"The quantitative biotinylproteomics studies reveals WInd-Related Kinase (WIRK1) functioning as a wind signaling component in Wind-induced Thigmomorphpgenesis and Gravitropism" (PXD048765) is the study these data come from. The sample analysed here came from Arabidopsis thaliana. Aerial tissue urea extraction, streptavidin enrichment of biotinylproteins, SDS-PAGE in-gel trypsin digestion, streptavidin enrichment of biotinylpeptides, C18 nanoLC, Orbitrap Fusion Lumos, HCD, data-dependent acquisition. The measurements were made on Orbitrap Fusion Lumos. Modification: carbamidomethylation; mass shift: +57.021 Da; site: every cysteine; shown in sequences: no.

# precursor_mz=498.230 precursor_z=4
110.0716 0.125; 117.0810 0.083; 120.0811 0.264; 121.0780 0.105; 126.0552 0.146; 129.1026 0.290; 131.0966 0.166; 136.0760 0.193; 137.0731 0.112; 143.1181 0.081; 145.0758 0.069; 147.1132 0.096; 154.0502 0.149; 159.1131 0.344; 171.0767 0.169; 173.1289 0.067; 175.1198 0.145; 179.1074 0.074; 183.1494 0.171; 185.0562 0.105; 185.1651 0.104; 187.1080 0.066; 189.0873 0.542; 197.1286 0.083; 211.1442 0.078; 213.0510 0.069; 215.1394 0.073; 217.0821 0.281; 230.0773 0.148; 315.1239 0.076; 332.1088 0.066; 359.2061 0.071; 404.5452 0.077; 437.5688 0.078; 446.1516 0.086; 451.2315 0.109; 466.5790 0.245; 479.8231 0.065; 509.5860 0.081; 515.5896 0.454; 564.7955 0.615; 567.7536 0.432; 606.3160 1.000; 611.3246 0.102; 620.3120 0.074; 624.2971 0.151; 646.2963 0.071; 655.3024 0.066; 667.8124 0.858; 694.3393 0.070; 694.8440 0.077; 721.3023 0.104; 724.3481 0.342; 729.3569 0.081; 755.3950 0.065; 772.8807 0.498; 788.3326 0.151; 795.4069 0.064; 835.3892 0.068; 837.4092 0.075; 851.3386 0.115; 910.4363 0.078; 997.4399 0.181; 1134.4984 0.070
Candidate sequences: {"SEDNPLSLHCEEKFER": "99%"}
Calculated mass: 1988.8898 Da
Cleavages seen: 11 of 15
Measured neutral mass: 1988.891 Da
Fragment assignments:
  110.0716 imm. H
  120.0811 imm. F
  175.1198 y1
  183.1494 int PL-CO
  189.0873 a2
  211.1442 int PL
  217.0821 b2
  230.0773 int DN
  332.1088 b3
  446.1516 b4
  451.2315 y3
  515.5896 y12(3+)
  567.7536 y8(2+)
  624.2971 y9(2+)
  667.8124 y10(2+)
  724.3481 y11(2+)
  772.8807 y12(2+)
  837.4092 y6
  997.4399 y7
  1134.4984 y8